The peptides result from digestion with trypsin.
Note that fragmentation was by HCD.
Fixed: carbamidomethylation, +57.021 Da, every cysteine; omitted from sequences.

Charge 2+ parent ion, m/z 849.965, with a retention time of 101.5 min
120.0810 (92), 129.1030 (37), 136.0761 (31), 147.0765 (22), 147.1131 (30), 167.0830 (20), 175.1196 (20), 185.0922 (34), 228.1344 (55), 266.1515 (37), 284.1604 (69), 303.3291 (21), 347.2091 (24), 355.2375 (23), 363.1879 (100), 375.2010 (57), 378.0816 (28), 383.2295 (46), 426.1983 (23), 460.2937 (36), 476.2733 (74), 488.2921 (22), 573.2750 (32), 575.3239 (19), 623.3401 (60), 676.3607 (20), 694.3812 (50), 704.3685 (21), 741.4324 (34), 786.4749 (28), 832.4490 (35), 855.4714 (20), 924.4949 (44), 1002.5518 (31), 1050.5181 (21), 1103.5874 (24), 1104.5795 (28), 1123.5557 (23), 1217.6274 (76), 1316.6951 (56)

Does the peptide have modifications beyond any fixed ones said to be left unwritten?
No, nothing to report.

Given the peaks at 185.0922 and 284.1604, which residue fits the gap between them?
The gap is 99.0682, which matches valine (V), residue mass 99.0684.

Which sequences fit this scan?
PSVVVNTFNPINIER
Conf.: secure

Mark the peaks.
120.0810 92 immonium F
129.1030 37 none
136.0761 31 none
147.0765 22 none
147.1131 30 none
167.0830 20 b2-H2O
175.1196 20 y1
185.0922 34 b2
228.1344 55 none
266.1515 37 b3-H2O
284.1604 69 b3
303.3291 21 none
347.2091 24 none
355.2375 23 a4
363.1879 100 none
375.2010 57 none
378.0816 28 none
383.2295 46 b4
426.1983 23 none
460.2937 36 none
476.2733 74 none
488.2921 22 none
573.2750 32 none
575.3239 19 none
623.3401 60 none
676.3607 20 none
694.3812 50 none
704.3685 21 none
741.4324 34 y6
786.4749 28 none
832.4490 35 none
855.4714 20 y7
924.4949 44 none
1002.5518 31 none
1050.5181 21 none
1103.5874 24 y9
1104.5795 28 none
1123.5557 23 none
1217.6274 76 y10
1316.6951 56 y11